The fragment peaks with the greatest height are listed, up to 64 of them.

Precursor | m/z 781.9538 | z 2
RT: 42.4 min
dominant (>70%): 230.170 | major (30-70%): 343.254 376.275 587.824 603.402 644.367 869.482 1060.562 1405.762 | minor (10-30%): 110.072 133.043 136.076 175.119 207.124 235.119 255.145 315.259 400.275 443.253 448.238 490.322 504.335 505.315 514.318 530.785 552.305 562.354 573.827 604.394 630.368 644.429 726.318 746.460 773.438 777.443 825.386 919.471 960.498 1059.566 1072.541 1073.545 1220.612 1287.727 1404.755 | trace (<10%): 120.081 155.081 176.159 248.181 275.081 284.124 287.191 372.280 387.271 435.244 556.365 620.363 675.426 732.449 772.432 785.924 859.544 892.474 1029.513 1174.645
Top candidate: (+229.16)-IAAAAMEATGAK(+229.16)
Match confidence: strong
Modifications: a TMT 6/10/11-plex tag on the N-terminus and a TMT 6/10/11-plex tag on K12
Molecular formula: C62[13C]8H121N15[15N]2O20S
Precursor error: +1.7 ppm
Backbone bonds with an ion: 4 of 11
Source protein: HIT family protein (DQK91_03775, A0A6P1ZLZ5)
Neutral mass: 1561.893 Da
Assigned peaks:
ion	m/z
y1	376.275
y3	504.335
b1	343.254
b4	556.365
b9	1059.566
y7-17	919.471
y9-18	1060.562
y9-18^2	530.785
a1	315.259
prec-17^2	773.438
cleaved tag	230.170

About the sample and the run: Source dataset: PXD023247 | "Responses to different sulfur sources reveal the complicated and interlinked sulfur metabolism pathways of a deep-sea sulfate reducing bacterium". Derived from Oceanidesulfovibrio marinus. Experimental condition: run type: fraction series; strain: CS1; material: cells. The proteins were cleaved with trypsin. Mass spectrometer Q Exactive Plus, fragmentation HCD.